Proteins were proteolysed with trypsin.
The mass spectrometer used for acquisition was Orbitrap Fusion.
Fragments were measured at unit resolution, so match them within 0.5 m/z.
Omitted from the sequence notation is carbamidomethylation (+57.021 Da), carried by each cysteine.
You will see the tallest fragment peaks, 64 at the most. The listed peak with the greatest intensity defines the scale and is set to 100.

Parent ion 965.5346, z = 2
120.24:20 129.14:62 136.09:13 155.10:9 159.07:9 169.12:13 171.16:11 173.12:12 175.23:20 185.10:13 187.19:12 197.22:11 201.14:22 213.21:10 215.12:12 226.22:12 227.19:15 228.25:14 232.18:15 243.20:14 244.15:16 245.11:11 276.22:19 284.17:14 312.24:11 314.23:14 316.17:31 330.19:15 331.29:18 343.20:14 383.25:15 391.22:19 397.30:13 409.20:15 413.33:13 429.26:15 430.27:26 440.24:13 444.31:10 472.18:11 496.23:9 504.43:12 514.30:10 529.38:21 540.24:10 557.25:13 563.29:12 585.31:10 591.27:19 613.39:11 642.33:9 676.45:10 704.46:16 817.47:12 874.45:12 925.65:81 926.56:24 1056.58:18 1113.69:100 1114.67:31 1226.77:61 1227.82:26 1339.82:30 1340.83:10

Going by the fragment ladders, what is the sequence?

Precursor m/z 965.5346, charge 2+, neutral mass 1929.055 Da.

y ions in order from the C-terminus, measured from water plus a proton (19.018):
y1 175.23: +156.21 = R
y2 232.18: +56.95 = G
y3 331.29: +99.11 = V
y4 430.27: +98.98 = V
y5 529.38: +99.11 = V
y6 642.33: +112.95 = L/I
y8 925.65: +283.32 = a gap (could be P + W, in either order)
y9 1056.58: +130.93 = M
y10 1113.69: +57.11 = G
y11 1226.77: +113.08 = L/I
y12 1339.82: +113.05 = L/I
Going from the last y ion to the whole peptide (MH+): 590.24 = residues left unassigned

b ions: N-terminus first, starting mass one proton (1.007):
b2 276.22: +275.21 = a gap (could be C(+57.02) + D, or F + K/Q, or K/Q + M(+15.99), in either order)
b3 391.22: +115.00 = D
b5 591.27: +200.05 = a gap (could be A + E, or L/I + S, or T + V, in either order)
b6 704.46: +113.19 = L/I
b7 817.47: +113.01 = L/I
b8 874.45: +56.98 = G

Combined: <gap 275.21>D<gap 200.05>LLGM<gap 283.32>LVVVGR. These steps give only the mass of each gap. Read L as L or I.

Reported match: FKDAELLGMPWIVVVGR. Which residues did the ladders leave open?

275.21 = FK (calculated 275.163)
200.05 = AE (calculated 200.080)
283.32 = PW (calculated 283.132)
Calculated mass 1929.055 Da; observed 1929.055 Da.

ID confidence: 99%
Annotated peaks: 1113.69 is y10 | 925.65 is y8 | 1226.77 is y11 | 1114.67 is y10 13C | 1339.82 is y12 | 430.27 is y4 | 1227.82 is y11 13C | 926.56 is y8 13C | 529.38 is y5 | 175.23 is y1 | 391.22 is b3 | 276.22 is b2 | 591.27 is b5 | 1056.58 is y9 | 331.29 is y3 | 704.46 is b6 | 232.18 is y2 | 314.23 is y3-NH3 | 413.33 is y4-NH3 | 817.47 is b7 | 874.45 is b8 | 215.12 is y2-NH3 | 563.29 is a5 | 676.45 is a6 | 1340.83 is y12 13C | 444.31 is b4-H2O | 159.07 is immonium W | 642.33 is y6